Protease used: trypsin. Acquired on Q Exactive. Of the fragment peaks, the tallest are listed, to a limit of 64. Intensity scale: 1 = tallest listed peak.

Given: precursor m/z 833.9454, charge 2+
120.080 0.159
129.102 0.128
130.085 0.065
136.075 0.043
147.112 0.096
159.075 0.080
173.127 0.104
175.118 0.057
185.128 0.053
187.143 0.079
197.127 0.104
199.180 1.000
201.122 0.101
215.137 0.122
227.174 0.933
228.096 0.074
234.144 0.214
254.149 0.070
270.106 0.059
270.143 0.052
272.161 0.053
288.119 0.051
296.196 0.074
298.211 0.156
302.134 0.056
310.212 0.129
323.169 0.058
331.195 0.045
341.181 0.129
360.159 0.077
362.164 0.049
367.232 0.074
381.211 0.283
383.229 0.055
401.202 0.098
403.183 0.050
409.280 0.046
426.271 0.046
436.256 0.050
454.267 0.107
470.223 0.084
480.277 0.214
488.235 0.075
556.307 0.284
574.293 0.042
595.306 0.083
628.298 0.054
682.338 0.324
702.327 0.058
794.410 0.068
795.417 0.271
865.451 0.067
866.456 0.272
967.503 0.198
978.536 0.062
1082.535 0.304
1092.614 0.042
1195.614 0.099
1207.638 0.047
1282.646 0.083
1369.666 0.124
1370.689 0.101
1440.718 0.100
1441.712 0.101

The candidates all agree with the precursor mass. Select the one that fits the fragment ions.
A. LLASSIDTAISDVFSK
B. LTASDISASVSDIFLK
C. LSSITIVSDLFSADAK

Option A. Matched fragment ions of the b and y series: 16 for A, 3 for B and 2 for C.

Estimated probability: 99%
Peak annotations: 147.112 = y1, 234.144 = y2, 381.211 = y3, 480.277 = y4, 595.306 = y5, 682.338 = y6, 795.417 = y7, 866.456 = y8, 967.503 = y9, 1082.535 = y10, 1195.614 = y11, 1282.646 = y12, 1369.666 = y13, 1440.718 = y14, 227.174 = b2, 298.211 = b3, 129.102 = y1-H2O, 130.085 = y1-NH3, 367.232 = b4-H2O, 454.267 = b5-H2O, 199.180 = a2, 159.075 = AS internal, 173.127 = SI-CO internal, 185.128 = LA internal, 201.122 = SI internal, 254.149 = LAS-H2O internal, 270.106 = DTA-H2O internal, 272.161 = LAS internal, 288.119 = DTA internal, 302.134 = SDV internal, 401.202 = IDTA internal, 403.183 = SSID internal, 120.080 = F immonium, 1441.712 = y14 isotope